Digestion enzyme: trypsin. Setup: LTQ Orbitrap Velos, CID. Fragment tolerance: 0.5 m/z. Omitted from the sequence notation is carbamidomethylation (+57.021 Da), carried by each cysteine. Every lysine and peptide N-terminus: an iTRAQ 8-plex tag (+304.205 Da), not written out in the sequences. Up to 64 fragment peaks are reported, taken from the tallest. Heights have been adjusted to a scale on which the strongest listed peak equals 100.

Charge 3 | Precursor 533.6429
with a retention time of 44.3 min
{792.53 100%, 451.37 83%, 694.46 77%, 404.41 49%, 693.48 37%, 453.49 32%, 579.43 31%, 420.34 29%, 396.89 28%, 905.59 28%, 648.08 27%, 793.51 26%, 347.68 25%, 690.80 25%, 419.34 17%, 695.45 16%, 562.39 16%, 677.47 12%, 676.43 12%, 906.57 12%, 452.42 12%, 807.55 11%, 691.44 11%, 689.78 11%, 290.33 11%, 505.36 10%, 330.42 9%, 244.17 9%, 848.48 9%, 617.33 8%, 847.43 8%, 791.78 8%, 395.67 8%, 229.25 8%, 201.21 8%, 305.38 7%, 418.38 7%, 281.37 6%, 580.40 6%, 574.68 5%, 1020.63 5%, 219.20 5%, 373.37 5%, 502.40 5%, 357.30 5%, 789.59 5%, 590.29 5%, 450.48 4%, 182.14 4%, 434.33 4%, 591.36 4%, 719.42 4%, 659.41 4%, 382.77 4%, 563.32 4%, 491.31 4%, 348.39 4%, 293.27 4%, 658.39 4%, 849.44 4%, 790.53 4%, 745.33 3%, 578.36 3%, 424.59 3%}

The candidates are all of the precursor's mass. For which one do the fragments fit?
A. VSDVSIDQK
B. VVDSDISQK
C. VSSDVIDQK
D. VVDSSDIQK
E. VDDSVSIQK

Best fit: C

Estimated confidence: very high, 99%
Fragment ions:
- b4++ or y3++, 347.68
- b5++, 396.89
- y4++ or b1+, 404.41
- y1-NH3+, 434.33
- y1+, 451.37
- y1+ 13C, 452.42
- b6++, 453.49
- b2+, 491.31
- y2-NH3+, 562.39
- y2-NH3+ 13C, 563.32
- b3+, 578.36
- y2+, 579.43
- y2+ 13C, 580.40
- y3-H2O+, 676.43
- y3-NH3+, 677.47
- b4+, 693.48
- y3+, 694.46
- y3+ 13C, 695.45
- b5+, 792.53
- b5+ 13C, 793.51
- y4+, 807.55
- b6+, 905.59
- b7+, 1020.63